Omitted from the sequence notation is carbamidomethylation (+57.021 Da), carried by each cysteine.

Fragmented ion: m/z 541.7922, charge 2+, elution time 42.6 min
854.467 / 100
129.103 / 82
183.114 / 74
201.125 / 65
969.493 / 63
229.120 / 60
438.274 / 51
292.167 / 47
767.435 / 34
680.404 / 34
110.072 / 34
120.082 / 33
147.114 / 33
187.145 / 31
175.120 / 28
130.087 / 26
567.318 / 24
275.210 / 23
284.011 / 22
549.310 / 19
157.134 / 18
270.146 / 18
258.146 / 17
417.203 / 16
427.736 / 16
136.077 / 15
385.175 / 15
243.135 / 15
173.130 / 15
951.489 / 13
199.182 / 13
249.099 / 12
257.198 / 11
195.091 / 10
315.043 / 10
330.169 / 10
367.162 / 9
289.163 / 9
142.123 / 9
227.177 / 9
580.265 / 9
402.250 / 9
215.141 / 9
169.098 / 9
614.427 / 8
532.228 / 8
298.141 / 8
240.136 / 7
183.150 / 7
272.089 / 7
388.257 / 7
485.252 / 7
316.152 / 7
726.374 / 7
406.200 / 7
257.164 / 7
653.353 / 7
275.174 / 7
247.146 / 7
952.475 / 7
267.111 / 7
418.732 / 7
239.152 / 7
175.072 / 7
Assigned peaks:
147.114,y1 +K
275.210,y2 +K
438.274,y3 +Y
567.318,y4 +E
680.404,y5 +L
767.435,y6 +S
854.467,y7 +S
427.736,y7^2
969.493,y8 +D
485.252,y8^2
229.120,b2 +LD
316.152,b3 +S
129.103,y1-H2O
130.087,y1-NH3
257.198,y2-H2O
549.310,y4-H2O
418.732,y7-H2O^2
951.489,y8-H2O
952.475,y8-NH3
298.141,b3-H2O
385.175,b4-H2O
201.125,a2
175.072,int(SS)
215.141,int(LE-CO)
243.135,int(LE)
292.167,int(YK)
330.169,int(SLE)
406.200,int(LEY)
417.203,int(SSLE)
136.077,Imm-Y
Match: LDSSLEYKK, 99%
Chemical formula: C48H79N11O17 | Theoretical neutral mass: 1081.5655 Da | Mass error: +4.0 ppm | Bonds covered: 8 of 8 | Protein: T-complex protein 1 subunit gamma (CCT3, P49368) | Organism: Homo sapiens | Order not fixed by the main ion series: none

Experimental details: organism=Homo sapiens. The data were collected using HCD fragmentation.